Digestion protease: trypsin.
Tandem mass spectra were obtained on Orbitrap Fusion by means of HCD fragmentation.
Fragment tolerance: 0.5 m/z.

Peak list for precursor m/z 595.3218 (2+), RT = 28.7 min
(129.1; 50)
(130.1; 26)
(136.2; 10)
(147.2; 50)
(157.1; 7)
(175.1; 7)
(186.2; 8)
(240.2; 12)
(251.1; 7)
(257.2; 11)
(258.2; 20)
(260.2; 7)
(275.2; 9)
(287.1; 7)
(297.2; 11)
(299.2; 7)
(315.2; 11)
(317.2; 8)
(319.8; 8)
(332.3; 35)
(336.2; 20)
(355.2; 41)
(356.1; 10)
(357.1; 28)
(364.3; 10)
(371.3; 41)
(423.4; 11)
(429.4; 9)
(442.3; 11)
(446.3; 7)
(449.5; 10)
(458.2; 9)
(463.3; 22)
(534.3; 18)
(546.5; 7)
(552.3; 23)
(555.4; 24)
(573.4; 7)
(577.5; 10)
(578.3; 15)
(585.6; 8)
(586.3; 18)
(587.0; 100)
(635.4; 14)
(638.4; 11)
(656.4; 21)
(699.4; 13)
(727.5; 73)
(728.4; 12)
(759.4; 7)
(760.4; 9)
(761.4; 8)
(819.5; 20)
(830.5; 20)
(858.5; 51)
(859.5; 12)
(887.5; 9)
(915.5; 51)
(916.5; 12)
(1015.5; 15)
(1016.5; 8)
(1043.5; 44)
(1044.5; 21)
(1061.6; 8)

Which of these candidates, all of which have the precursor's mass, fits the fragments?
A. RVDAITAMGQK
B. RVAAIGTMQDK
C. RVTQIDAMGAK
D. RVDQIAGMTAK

Option: A; peptide: RVDAITAMGQK. The b and y ion matches total 18 for A, 2 for B, 7 for C and 5 for D.

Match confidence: 99%
Annotated peaks:
147.2 → y1
275.2 → y2
332.3 → y3
463.3 → y4
534.3 → y5
635.4 → y6
819.5 → y8
371.3 → b3
442.3 → b4
555.4 → b5
656.4 → b6
727.5 → b7
858.5 → b8
915.5 → b9
1043.5 → b10
257.2 → y2-H2O
258.2 → y2-NH3
315.2 → y3-NH3
446.3 → y4-NH3
638.4 → b6-H2O
699.4 → a7
830.5 → a8
887.5 → a9
129.1 → a1 or y1-H2O
1015.5 → y10-H2O or a10
586.3 → precursor-H2O²⁺
728.4 → b7+i
859.5 → b8+i
1044.5 → b10+i